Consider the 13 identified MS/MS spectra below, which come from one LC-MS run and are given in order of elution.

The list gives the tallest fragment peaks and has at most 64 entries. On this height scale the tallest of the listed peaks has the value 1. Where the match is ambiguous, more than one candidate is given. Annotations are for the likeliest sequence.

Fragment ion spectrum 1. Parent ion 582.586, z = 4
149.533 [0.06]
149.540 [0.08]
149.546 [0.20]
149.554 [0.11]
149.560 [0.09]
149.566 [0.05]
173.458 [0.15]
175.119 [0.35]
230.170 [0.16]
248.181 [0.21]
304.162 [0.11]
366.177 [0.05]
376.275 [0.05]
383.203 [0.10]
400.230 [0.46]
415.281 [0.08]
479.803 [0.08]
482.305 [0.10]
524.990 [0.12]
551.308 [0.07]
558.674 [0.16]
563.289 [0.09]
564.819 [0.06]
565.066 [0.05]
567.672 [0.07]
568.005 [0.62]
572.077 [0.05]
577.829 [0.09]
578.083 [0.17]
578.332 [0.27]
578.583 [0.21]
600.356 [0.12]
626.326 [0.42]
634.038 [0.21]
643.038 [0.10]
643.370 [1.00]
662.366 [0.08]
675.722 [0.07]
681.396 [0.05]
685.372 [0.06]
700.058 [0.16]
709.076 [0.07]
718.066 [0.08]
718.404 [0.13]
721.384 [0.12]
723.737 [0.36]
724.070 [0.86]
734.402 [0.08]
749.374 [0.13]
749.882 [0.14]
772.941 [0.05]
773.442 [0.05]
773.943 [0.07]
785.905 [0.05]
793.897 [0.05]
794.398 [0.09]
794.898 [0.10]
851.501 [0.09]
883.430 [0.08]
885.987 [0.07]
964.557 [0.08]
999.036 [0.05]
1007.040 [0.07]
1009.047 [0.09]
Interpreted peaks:
643.370,b10+++
568.005,b8+++
400.230,y3+
626.326,y5+
175.119,y1+
578.332,precursor-NH3++++
578.583,precursor-NH3++++ 13C
578.083,precursor-H2O++++
230.170,intact tag
749.882,y10++
718.404,b12+++
524.990,b7+++
600.356,b9+++
383.203,y3-NH3+
482.305,b6+++
851.501,b8++
415.281,b3++
662.366,y12+++
883.430,y7+
479.803,b4++
964.557,b10++
675.722,b11+++
685.372,y9++
Proposed peptide: [TMT6plex]-LK[TMT6plex]EEK[TMT6plex]EQEPEPQR
Posterior probability: 99%
Lower-ranked matches: none found
Formula: C93[13C]12H174N23[15N]3O32; Theoretical neutral mass: 2326.3101 Da; From protein: Leucine-rich repeat-containing protein 23 (LRRC23, Q53EV4); Observed mass: 2326.315 Da

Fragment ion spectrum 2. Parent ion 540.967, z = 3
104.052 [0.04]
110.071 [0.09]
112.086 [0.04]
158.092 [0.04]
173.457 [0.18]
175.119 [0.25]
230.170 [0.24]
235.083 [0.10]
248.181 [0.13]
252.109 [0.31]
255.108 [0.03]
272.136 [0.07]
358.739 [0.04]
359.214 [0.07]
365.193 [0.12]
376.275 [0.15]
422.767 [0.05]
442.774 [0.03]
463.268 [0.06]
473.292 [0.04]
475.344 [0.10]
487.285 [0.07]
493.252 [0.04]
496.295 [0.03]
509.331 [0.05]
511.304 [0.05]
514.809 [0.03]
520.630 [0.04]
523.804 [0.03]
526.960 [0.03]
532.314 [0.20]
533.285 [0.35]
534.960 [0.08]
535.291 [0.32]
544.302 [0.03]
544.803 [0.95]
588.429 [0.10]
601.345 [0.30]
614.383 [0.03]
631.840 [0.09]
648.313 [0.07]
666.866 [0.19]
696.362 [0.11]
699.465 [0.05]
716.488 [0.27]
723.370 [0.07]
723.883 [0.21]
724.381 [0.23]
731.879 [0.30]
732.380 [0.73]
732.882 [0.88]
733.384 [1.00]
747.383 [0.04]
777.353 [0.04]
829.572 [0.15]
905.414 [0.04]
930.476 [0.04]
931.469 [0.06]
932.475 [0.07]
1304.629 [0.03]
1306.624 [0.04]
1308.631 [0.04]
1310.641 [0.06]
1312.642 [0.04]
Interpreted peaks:
544.803,b5++
533.285,y4+
535.291,precursor-NH3+++
601.345,b6++
175.119,y1+
230.170,intact tag
724.381,b8++ 13C
723.883,b8++
666.866,b7++
631.840,y8++
534.960,precursor-H2O+++
359.214,b1+
272.136,y2-NH3+
487.285,b4++
648.313,y5+
422.767,b3++
905.414,y7+
158.092,y1-NH3+
112.086,immonium R-NH3
358.739,b2++
777.353,y6+
104.052,immonium M
Proposed peptide: [TMT6plex]-EK[TMT6plex]QEDIMNR
Posterior probability: 90%
Lower-ranked matches: none found
Formula: C62[13C]8H119N17[15N]2O22S; Theoretical neutral mass: 1619.8707 Da; From protein: Nuclear pore complex protein Nup88 (NUP88, Q99567); Observed mass: 1619.879 Da

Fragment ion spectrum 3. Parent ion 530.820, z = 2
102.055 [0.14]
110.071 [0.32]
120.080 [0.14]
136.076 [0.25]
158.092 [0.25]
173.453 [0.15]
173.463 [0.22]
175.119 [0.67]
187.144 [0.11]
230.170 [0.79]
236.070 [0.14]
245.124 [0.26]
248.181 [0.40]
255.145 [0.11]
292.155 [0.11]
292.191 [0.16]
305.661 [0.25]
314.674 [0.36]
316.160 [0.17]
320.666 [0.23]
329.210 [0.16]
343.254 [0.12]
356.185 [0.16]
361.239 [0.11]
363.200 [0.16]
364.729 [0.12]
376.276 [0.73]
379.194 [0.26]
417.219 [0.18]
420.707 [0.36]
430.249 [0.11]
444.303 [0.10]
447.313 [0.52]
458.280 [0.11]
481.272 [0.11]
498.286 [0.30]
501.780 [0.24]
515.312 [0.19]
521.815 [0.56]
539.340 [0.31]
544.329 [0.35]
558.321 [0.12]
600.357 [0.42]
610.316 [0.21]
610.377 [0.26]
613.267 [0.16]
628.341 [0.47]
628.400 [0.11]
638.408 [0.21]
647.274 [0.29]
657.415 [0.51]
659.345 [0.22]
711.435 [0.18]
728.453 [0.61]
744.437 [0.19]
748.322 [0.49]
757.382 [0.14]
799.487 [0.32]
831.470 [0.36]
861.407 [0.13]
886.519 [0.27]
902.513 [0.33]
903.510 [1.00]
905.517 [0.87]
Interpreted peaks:
230.170,intact tag
175.119,y1+
728.453,b6+
521.815,precursor-H2O++
657.415,b5+
544.329,b4+
799.487,b7+
886.519,b8+
245.124,y2-NH3+
158.092,y1-NH3+
744.437,y8+
316.160,y3-NH3+
Proposed peptide: [TMT6plex]-SGGLLAASR
Posterior probability: 99%
Lower-ranked matches: none found
Formula: C42[13C]4H82N13[15N]O14; Theoretical neutral mass: 1059.6239 Da; From protein: 26S proteasome non-ATPase regulatory subunit 8 (PSMD8, P48556); Observed mass: 1059.625 Da

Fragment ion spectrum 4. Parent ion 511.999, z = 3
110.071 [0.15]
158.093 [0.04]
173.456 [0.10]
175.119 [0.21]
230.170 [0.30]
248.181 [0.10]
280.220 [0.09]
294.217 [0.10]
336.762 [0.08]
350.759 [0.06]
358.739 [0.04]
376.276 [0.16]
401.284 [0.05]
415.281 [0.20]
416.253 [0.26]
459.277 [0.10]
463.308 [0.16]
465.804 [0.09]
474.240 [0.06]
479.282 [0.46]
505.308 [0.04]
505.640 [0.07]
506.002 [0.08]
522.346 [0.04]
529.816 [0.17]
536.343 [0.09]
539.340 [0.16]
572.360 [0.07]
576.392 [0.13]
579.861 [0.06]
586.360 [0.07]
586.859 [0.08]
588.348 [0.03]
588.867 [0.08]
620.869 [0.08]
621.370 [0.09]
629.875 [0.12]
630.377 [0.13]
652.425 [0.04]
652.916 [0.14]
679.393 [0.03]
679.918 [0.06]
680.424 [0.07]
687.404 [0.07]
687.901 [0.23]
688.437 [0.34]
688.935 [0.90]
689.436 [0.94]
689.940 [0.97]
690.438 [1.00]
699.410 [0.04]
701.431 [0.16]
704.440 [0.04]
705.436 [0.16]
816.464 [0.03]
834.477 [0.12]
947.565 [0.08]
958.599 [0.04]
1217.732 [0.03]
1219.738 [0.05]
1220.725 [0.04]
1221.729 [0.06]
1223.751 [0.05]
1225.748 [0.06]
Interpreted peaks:
230.170,intact tag
415.281,b3++
376.276,y1+
705.436,y4+
463.308,y2+
576.392,y3+
834.477,y5+
294.217,b1++
536.343,b5++
947.565,y6+
350.759,b2++
579.861,b6++
958.599,b4+
816.464,y5-H2O+
Proposed peptide: [TMT6plex]-K[TMT6plex]IEELSK[TMT6plex]
Posterior probability: 85%
Lower-ranked matches: none found
Formula: C61[13C]12H127N12[15N]3O19; Theoretical neutral mass: 1532.9746 Da; Observed mass: 1532.975 Da

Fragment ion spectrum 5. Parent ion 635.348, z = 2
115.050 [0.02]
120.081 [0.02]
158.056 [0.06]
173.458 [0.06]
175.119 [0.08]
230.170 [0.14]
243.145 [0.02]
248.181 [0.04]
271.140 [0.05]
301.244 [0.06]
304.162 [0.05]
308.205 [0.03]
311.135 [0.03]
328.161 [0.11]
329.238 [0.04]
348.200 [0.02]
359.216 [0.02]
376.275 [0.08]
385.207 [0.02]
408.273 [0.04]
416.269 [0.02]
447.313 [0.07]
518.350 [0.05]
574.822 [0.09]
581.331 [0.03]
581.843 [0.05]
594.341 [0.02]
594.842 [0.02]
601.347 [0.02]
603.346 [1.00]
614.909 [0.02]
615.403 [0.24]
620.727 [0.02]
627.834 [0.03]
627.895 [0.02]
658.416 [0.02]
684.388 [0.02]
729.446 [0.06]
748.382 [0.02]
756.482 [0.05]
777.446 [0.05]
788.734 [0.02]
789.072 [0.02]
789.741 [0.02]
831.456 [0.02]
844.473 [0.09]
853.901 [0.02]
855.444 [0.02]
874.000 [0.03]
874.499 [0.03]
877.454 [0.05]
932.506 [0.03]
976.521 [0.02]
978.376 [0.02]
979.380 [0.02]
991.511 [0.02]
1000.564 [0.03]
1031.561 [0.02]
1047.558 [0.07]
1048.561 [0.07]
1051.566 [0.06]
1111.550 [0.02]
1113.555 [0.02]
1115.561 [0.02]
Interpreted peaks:
603.346,precursor-CH4SO++
230.170,intact tag
175.119,y1+
301.244,a1+
877.454,b7-H2O+
329.238,b1+
932.506,b8-CH4SO+
748.382,b6+
120.081,immonium F
601.347,b5+
684.388,b6-CH4SO+
831.456,b7-CH4SO+
Proposed peptide: [TMT6plex]-VGGTGM[Oxidation]FTVR
Posterior probability: 90%
Lower-ranked matches: none found
Formula: C52[13C]4H93N14[15N]O16S; Theoretical neutral mass: 1268.6750 Da; From protein: Uromodulin (UMOD, P07911); Observed mass: 1268.681 Da

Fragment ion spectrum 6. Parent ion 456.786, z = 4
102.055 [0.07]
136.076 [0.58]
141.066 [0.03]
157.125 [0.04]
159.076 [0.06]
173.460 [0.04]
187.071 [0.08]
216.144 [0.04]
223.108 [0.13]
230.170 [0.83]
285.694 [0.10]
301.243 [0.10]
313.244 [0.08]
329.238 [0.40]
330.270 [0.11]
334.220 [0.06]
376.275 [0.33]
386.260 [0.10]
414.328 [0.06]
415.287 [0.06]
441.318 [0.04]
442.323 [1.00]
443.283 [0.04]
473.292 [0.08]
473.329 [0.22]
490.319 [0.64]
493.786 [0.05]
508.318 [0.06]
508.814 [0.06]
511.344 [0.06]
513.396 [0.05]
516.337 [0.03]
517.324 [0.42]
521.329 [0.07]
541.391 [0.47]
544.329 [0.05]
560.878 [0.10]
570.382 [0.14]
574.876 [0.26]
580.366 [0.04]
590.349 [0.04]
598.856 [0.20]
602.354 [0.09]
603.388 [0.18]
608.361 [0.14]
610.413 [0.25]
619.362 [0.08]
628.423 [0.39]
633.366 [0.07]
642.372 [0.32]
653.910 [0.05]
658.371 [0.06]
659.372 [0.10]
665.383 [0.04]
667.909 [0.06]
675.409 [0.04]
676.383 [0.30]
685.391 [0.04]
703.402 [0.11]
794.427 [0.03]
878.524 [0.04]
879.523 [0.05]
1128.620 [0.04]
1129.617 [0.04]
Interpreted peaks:
442.323,b2+
230.170,intact tag
490.319,y2+
136.076,immonium Y
541.391,b3+
517.324,y5++
329.238,b1+
628.423,b4+
376.275,y1+
642.372,y7++
676.383,y4+
574.876,b6++
610.413,b4-H2O+
598.856,y6++
603.388,b7++
608.361,internal-SYK[TMT6plex]
301.243,a1+
473.292,y2-NH3+
619.362,y3+
187.071,internal-GE
521.329,internal-YK[TMT6plex]
633.366,y7-H2O++
102.055,immonium E
667.909,b8++
159.076,internal-GE-CO
508.814,y5-NH3++
415.287,internal-K[TMT6plex]G
508.318,y5-H2O++
414.328,a2+
658.371,y4-H2O+
544.329,internal-K[TMT6plex]GE
513.396,a3+
665.383,internal-SYK[TMT6plex]G
590.349,internal-SYK[TMT6plex]-H2O
Proposed peptide: [TMT6plex]-VLVSYK[TMT6plex]GENK[TMT6plex]
Posterior probability: 99%
Lower-ranked matches: none found
Formula: C75[13C]12H145N16[15N]3O22; Theoretical neutral mass: 1823.1125 Da; From protein: Heat shock 70 kDa protein 1-like (HSPA1L, P34931); Observed mass: 1823.115 Da

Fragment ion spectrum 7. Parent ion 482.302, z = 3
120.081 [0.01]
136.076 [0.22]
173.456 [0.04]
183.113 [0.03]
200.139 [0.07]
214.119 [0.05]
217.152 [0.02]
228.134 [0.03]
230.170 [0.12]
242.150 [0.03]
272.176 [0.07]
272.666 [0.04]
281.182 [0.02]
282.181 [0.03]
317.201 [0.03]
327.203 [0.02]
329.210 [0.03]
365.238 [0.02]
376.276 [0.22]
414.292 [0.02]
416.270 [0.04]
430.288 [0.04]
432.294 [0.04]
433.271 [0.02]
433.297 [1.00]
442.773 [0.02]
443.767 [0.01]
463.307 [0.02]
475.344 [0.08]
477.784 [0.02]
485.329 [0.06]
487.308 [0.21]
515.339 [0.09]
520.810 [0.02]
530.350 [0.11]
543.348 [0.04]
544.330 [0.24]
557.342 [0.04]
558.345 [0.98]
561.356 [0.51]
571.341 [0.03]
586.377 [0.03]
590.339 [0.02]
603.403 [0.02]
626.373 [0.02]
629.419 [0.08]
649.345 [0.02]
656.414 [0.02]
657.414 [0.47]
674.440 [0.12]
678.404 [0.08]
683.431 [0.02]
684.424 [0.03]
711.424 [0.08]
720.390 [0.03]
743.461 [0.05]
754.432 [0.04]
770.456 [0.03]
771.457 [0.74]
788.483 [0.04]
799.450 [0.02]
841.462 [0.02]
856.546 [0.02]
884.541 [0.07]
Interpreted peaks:
433.297,y2+
558.345,b4+
771.457,b6+
561.356,y3+
657.414,b5+
544.330,y3-NH3+
376.276,y1+
487.308,b3+
230.170,intact tag
674.440,y4+
530.350,a4+
629.419,a5+
200.139,internal-NL-CO
884.541,b7+
743.461,a6+
214.119,internal-VN
754.432,b6-NH3+
272.666,y3-NH3++
430.288,b2+
788.483,y5+
543.348,y3-H2O+
416.270,y2-NH3+
228.134,internal-NL
242.150,internal-LQ
317.201,b1+
329.210,y4-NH3++
856.546,a7+
217.152,y2++
327.203,internal-VNL
281.182,y3++
Proposed peptide: [TMT6plex]-SLGAVNLQGK[TMT6plex]
Posterior probability: 99%
Lower-ranked matches: none found
Formula: C58[13C]8H115N15[15N]2O18; Theoretical neutral mass: 1443.8815 Da; From protein: Golgi-associated RAB2 interactor protein 4 (GARIN4, Q8IYT1); Observed mass: 1443.884 Da

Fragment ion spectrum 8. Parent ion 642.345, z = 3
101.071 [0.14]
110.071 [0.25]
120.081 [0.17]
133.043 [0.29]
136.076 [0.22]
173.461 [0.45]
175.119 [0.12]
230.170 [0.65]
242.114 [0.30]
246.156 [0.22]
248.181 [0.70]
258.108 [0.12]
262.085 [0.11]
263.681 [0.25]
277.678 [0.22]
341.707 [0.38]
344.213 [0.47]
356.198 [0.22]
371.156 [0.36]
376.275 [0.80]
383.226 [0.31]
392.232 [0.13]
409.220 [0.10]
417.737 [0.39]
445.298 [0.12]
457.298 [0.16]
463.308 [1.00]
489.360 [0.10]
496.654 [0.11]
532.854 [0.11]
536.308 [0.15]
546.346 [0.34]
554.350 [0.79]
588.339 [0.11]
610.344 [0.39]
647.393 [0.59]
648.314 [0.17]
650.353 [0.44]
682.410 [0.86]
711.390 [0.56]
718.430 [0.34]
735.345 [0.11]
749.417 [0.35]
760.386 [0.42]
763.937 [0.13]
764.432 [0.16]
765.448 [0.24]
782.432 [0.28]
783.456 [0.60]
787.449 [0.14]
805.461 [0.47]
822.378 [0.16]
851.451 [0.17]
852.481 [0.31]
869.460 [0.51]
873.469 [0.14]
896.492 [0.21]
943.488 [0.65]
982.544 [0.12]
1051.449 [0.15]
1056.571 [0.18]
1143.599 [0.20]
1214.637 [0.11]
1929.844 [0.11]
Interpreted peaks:
463.308,y2+
682.410,b4+
376.275,y1+
554.350,b3+
230.170,intact tag
943.488,b6+
783.456,b5+
647.393,y4-CH4SO+
711.390,y4+
869.460,y6+
344.213,b1+
805.461,y6-CH4SO+
610.344,y3+
718.430,y5-CH4SO+
546.346,y3-CH4SO+
133.043,immonium C(cam)
782.432,y5+
765.448,b5-H2O+
356.198,y4++
1143.599,b8+
1056.571,b7+
851.451,y6-H2O+
101.071,immonium Q
982.544,y7+
445.298,y2-H2O+
262.085,internal-TC[Carbamidomethyl]
1214.637,b9+
Proposed peptide: [TMT6plex]-NPLQTC[Carbamidomethyl]LSATM[Oxidation]SK[TMT6plex]
Posterior probability: 99%
Lower-ranked matches: none found
Formula: C75[13C]8H143N19[15N]2O26S2; Theoretical neutral mass: 1924.0164 Da; From protein: IQ domain-containing protein N (IQCN, Q9H0B3); Observed mass: 1924.013 Da

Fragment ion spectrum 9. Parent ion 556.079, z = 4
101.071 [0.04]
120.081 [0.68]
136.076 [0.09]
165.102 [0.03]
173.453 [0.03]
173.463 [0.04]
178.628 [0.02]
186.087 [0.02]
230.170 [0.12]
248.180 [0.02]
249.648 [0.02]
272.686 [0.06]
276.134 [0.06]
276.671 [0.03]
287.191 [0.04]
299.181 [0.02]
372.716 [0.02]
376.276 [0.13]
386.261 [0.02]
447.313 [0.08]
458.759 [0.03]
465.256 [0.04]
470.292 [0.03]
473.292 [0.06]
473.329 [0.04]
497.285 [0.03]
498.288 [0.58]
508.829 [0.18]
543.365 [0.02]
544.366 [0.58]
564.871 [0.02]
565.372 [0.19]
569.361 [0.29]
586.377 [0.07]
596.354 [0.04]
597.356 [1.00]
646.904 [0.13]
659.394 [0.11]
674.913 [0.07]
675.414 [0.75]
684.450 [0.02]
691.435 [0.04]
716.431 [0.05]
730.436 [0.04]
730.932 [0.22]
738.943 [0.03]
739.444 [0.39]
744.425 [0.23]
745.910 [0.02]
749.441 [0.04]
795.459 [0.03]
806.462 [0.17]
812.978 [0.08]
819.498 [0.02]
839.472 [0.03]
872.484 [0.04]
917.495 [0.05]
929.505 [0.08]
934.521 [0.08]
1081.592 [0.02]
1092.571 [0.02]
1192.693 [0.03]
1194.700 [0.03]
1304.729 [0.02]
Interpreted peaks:
597.356,b4+
675.414,y8++
120.081,immonium F
544.366,y3+
498.288,b3+
739.444,y9++
569.361,a4+
744.425,b5+
730.932,y9-NH3++
565.372,y6++
508.829,y5++
376.276,y1+
646.904,y7++
230.170,intact tag
659.394,y4+
136.076,immonium Y
447.313,y2+
929.505,b7+
812.978,y10++
586.377,internal-LK[TMT6plex]D
276.134,internal-FQ
473.292,internal-K[TMT6plex]D
272.686,y3++
716.431,a5+
101.071,immonium Q
730.436,y9-H2O++
691.435,internal-GYLK[TMT6plex]
749.441,internal-YLK[TMT6plex]D
872.484,b6+
287.191,b1+
470.292,a3+
839.472,b11++
1092.571,b8+
186.087,internal-QG
Proposed peptide: [TMT6plex]-GPNVFQGYLK[TMT6plex]DPAK[TMT6plex]
Posterior probability: 99%
Lower-ranked matches: none found
Formula: C95[13C]12H168N21[15N]3O26; Theoretical neutral mass: 2220.2875 Da; From protein: Long-chain-fatty-acid--CoA ligase 1 (ACSL1, P33121); Observed mass: 2220.287 Da

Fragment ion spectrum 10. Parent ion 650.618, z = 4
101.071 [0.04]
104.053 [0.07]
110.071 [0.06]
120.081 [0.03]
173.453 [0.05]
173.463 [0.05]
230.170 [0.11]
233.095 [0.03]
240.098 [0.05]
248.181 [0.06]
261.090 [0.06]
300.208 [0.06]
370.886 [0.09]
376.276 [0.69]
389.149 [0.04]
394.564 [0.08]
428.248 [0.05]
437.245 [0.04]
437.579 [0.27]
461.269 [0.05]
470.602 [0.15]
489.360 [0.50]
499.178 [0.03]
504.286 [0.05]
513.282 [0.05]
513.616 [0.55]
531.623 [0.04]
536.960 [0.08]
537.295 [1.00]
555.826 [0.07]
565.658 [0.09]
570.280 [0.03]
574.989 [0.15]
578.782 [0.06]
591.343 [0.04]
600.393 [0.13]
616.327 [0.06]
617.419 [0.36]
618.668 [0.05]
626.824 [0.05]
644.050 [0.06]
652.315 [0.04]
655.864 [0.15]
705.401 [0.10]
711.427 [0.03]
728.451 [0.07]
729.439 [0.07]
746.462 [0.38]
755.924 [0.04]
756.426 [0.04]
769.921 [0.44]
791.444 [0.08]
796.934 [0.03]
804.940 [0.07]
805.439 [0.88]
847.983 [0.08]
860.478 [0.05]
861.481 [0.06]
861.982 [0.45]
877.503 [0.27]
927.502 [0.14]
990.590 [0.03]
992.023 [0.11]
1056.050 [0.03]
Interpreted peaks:
537.295,b11+++
805.439,b11++
376.276,y1+
513.616,b10+++
489.360,y2+
861.982,b12++
769.921,b10++
746.462,y4+
617.419,y3+
437.579,b8+++
877.503,y5+
470.602,b9+++
574.989,b12+++
655.864,b8++
927.502,b13++
600.393,y3-NH3+
992.023,b14++
230.170,intact tag
705.401,b9++
370.886,b6+++
394.564,b7+++
555.826,b6++
728.451,y4-H2O+
104.053,immonium M
729.439,y4-NH3+
110.071,immonium H
616.327,b4+
261.090,internal-ME
860.478,y5-NH3+
618.668,b13+++
591.343,b7++
101.071,immonium Q
389.149,internal-MEQ
233.095,internal-ME-CO
1056.050,b15++
990.590,y6+
Proposed peptide: [TMT6plex]-SGNQHK[TMT6plex]AEVEAIMEQLK[TMT6plex]
Posterior probability: 99%
Lower-ranked matches: none found
Formula: C104[13C]12H194N27[15N]3O34S; Theoretical neutral mass: 2598.4408 Da; From protein: Outer dense fiber protein 2 (ODF2, Q5BJF6); Observed mass: 2598.443 Da

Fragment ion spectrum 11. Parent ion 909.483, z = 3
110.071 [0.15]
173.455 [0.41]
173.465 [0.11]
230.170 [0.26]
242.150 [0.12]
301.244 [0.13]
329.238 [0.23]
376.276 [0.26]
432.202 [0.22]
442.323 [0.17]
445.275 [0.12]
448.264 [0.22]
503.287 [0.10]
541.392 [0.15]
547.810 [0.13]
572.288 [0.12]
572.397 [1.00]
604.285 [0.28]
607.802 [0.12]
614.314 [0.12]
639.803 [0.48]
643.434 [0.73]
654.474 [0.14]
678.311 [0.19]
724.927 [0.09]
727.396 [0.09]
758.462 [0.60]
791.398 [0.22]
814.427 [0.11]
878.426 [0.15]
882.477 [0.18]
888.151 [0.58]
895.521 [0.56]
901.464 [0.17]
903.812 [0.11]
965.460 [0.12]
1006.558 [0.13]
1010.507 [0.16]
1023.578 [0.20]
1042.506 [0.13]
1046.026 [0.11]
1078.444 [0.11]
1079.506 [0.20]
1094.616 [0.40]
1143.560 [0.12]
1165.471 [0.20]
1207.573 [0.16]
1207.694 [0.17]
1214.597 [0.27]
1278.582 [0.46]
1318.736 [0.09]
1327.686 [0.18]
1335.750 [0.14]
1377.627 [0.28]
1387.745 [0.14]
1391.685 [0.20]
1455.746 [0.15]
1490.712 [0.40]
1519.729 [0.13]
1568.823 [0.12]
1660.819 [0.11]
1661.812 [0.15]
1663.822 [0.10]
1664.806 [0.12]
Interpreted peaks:
572.397,y3+
643.434,y4+
758.462,y5+
888.151,precursor-CH4SO+++
895.521,y6+
1094.616,y8+
1214.597,b9-CH4SO+
230.170,intact tag
376.276,y1+
448.264,y6++
791.398,b4+
1391.685,b10+
1023.578,y7+
1079.506,b7+
678.311,b3+
1327.686,b10-CH4SO+
901.464,b6-CH4SO+
1207.694,y9+
1207.573,b8+
110.071,immonium H
1455.746,b11-CH4SO+
878.426,b5+
1335.750,y10+
1519.729,b11+
1042.506,b16++
547.810,y8++
1006.558,y7-NH3+
614.314,b3-CH4SO+
1568.823,b12-CH4SO+
965.460,b6+
1143.560,b8-CH4SO+
242.150,internal-IQ
903.812,precursor-NH3+++
814.427,b5-CH4SO+
503.287,y7-H2O++
727.396,b4-CH4SO+
724.927,y11++
1318.736,y10-NH3+
Proposed peptide: [TMT6plex]-M[Oxidation]WDLSSNQAIQIAQHDAPVK[TMT6plex]
Posterior probability: 99%
Lower-ranked matches: none found
Formula: C114[13C]8H194N30[15N]2O36S; Theoretical neutral mass: 2725.4263 Da; From protein: mRNA export factor RAE1 (RAE1, P78406); Observed mass: 2725.427 Da

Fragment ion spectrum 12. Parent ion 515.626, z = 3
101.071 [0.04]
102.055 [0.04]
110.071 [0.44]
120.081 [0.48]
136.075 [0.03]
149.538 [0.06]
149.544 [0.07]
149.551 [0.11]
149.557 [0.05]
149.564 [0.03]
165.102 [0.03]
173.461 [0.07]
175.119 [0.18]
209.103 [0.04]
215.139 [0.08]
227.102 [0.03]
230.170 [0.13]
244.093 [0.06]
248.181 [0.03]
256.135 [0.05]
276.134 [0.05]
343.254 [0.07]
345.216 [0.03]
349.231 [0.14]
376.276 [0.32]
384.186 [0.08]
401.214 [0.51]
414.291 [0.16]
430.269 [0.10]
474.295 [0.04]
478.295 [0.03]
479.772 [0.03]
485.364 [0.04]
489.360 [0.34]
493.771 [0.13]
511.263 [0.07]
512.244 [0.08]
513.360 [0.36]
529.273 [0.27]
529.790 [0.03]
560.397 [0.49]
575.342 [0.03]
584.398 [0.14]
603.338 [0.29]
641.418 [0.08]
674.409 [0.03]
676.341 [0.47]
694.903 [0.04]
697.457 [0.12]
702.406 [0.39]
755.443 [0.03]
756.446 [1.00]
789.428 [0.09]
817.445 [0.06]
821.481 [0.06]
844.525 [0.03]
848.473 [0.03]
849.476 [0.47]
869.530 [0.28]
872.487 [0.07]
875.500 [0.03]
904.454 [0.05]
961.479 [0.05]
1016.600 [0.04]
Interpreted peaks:
756.446,b6+
401.214,y3+
120.081,immonium F
676.341,y5+
513.360,b3+
869.530,b7+
529.273,y4+
175.119,y1+
414.291,b2+
584.398,b4+
230.170,intact tag
789.428,y6+
641.418,b5+
512.244,y4-NH3+
384.186,y3-NH3+
343.254,b1+
511.263,y4-H2O+
244.093,internal-AGD
276.134,internal-FQ
961.479,y8+
256.135,y4-H2O++
904.454,y7+
1016.600,b8+
485.364,a3+
102.055,immonium E
101.071,immonium Q
227.102,internal-PE
Proposed peptide: [TMT6plex]-IAVAGDLFQPER
Posterior probability: 99%
Lower-ranked matches: none found
Formula: C67[13C]4H114N17[15N]O20; Theoretical neutral mass: 1543.8561 Da; From protein: Growth arrest-specific protein 6 (GAS6, Q14393); Observed mass: 1543.856 Da
Apparently also in the isolation window: [TMT6plex]-MLEVFHAIK[TMT6plex] (3+, m/z 515.98): y1+ 376.276, b2+ 474.295, y2+ 489.360, y3+ 560.397, b3+ 603.338, y4+ 697.457, b4+ 702.406, y5+ 844.525, b5+ 849.476

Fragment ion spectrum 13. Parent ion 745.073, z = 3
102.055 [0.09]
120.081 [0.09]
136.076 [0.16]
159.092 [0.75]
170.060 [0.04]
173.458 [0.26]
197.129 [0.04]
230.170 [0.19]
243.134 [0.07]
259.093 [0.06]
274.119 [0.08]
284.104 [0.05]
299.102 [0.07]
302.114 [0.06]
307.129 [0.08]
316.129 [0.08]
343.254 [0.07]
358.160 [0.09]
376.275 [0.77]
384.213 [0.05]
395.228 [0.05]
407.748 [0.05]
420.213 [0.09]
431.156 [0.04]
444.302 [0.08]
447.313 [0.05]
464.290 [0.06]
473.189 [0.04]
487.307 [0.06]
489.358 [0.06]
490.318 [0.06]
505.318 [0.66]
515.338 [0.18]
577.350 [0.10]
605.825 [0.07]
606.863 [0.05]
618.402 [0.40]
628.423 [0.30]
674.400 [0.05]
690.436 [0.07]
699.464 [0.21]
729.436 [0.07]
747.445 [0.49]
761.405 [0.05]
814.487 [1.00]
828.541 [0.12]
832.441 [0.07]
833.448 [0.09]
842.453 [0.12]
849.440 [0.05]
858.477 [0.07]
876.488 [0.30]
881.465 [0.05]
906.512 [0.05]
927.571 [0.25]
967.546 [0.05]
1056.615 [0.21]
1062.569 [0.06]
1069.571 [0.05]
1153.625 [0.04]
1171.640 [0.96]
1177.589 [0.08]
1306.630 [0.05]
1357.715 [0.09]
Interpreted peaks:
814.487,b6+
1171.640,b9+
376.275,y1+
159.092,immonium W
505.318,y2+
747.445,y4+
618.402,y3+
628.423,b4+
876.488,y5+
927.571,b7+
699.464,b5+
1056.615,b8+
230.170,intact tag
515.338,b3+
1357.715,b10+
358.160,internal-DLE
102.055,immonium E
274.119,internal-DW-CO
1177.589,y7+
316.129,internal-WE
444.302,b2+
729.436,y4-H2O+
243.134,internal-LE
858.477,y5-H2O+
343.254,b1+
487.307,y2-H2O+
1062.569,y6+
302.114,internal-DW
259.093,internal-EE
1306.630,y8+
1153.625,b9-H2O+
431.156,internal-EDW
473.189,internal-DLED
Proposed peptide: [TMT6plex]-LTALADLEDWEELEK[TMT6plex]
Posterior probability: 99%
Lower-ranked matches: none found
Formula: C95[13C]8H163N19[15N]2O33; Theoretical neutral mass: 2232.1931 Da; From protein: Vacuolar protein sorting-associated protein 16 homolog (VPS16, Q9H269); Observed mass: 2232.197 Da

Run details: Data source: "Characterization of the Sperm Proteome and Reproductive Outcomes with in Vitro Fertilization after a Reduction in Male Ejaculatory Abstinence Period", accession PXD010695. In terms of species, the sample is from Homo sapiens. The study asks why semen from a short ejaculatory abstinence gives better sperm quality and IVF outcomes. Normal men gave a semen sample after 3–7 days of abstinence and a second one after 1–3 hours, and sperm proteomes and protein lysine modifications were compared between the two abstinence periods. Conditions of this sample: material: sperm from semen; clinical group: normal. For digestion, trypsin was used. Acquisition details: instrument Orbitrap Fusion, fragmentation HCD.